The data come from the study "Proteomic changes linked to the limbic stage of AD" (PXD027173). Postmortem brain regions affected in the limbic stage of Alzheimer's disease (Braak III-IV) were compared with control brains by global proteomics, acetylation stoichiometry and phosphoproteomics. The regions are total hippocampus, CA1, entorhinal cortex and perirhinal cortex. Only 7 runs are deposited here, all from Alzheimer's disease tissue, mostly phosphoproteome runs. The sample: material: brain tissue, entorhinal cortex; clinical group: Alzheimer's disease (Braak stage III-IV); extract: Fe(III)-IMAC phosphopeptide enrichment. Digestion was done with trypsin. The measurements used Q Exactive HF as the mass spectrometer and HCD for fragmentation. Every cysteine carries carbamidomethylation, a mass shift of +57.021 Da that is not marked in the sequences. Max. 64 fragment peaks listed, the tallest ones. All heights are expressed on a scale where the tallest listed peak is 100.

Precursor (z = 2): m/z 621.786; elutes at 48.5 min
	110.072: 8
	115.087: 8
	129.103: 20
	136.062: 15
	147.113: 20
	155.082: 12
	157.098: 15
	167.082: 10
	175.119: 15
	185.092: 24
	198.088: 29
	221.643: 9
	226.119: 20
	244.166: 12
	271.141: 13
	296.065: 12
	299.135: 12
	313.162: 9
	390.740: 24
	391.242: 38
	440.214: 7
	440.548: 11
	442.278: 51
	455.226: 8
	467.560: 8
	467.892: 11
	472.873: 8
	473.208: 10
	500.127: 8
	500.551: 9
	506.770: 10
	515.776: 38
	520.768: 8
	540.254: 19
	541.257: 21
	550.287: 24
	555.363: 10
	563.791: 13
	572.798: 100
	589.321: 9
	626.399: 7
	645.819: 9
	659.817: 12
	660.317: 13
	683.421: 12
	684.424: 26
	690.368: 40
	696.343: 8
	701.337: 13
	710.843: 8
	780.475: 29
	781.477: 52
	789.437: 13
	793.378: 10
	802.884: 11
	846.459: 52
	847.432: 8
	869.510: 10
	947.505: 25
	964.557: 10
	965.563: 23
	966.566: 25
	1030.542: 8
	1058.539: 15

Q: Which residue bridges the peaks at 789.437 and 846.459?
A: Measured gap 57.022 versus residue mass 57.021: a match to glycine (G).

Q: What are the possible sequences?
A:
#1 NT(ph)TGVTEEALK | confident

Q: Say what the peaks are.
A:
147.113,y1
589.321,y5
690.368,y6
789.437,y7
846.459,y8
947.505,y9
296.065,b2
129.103,y1-H2O
1030.542,y10-H3PO4
515.776,y10-H3PO4^2+
198.088,b2-H3PO4
299.135,b3-H3PO4
455.226,b5-H3PO4
572.798,precursor-H3PO4^2+

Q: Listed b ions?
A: b2.

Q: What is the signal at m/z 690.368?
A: The identity of the m/z 690.368 peak is y6: the last 6 residues (TEEALK), charge 1+.

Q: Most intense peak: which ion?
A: For m/z 572.798, the assignment is precursor-H3PO4^2+: the whole peptide after loss of phosphoric acid.

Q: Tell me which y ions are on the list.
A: y1, y5, y6, y7, y8 and y9.